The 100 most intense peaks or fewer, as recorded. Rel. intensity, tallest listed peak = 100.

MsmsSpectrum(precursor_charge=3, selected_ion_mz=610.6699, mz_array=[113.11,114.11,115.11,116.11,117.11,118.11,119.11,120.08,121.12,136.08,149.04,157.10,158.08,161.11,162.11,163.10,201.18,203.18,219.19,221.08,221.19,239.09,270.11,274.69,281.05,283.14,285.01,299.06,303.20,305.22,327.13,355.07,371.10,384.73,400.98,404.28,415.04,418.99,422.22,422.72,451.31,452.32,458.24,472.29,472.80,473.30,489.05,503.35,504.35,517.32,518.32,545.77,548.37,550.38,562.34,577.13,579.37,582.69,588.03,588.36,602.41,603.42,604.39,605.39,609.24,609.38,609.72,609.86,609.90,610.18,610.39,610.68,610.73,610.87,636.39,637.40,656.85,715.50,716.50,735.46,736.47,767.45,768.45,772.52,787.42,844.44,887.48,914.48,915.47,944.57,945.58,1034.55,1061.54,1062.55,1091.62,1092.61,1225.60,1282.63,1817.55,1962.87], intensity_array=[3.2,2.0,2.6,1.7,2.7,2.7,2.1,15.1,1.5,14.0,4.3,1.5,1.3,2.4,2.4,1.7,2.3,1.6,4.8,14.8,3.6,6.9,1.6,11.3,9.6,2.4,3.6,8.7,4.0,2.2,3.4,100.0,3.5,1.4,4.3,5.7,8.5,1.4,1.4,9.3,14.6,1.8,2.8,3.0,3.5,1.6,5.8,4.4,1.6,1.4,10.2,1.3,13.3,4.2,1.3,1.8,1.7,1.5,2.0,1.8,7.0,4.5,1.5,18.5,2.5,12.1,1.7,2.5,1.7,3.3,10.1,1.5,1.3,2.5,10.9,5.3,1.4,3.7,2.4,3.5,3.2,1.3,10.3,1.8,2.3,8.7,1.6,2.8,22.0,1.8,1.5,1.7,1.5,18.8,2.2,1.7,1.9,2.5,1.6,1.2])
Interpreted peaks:
451.31: y1
548.37: y2
274.69: y2(2+)
605.39: y3
303.20: y3(2+)
768.45: y4
384.73: y4(2+)
656.85: y10(2+)
404.28: b1
518.32: b2
787.42: b5
844.44: b6
915.47: b7
1062.55: b8
1225.60: b9
1282.63: b10
588.36: y3-NH3
887.48: a7
1034.55: a8
270.11: internal PGD
327.13: internal PGDG
136.08: Y immonium
305.22: intact tag
113.11: reporter
114.11: reporter
115.11: reporter
116.11: reporter
117.11: reporter
118.11: reporter
119.11: reporter
121.12: reporter
452.32: y1 M+1
First choice: (itraq8)-VNPGDGAFYGPK(itraq8)
Reliability: high, 99%
Precursor mass error: -3.0 ppm
Share of listed intensity explained: 36%
Cleavages seen: 9 of 11
Neutral mass: 1828.988 Da
Order not fixed by the main ion series: P3-D5

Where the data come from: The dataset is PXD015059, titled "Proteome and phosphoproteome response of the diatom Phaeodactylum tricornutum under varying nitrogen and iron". The biological source of the sample is Phaeodactylum tricornutum. Sample details: material: cells; fraction: fraction 4. The instrument in this experiment was LTQ Orbitrap Velos.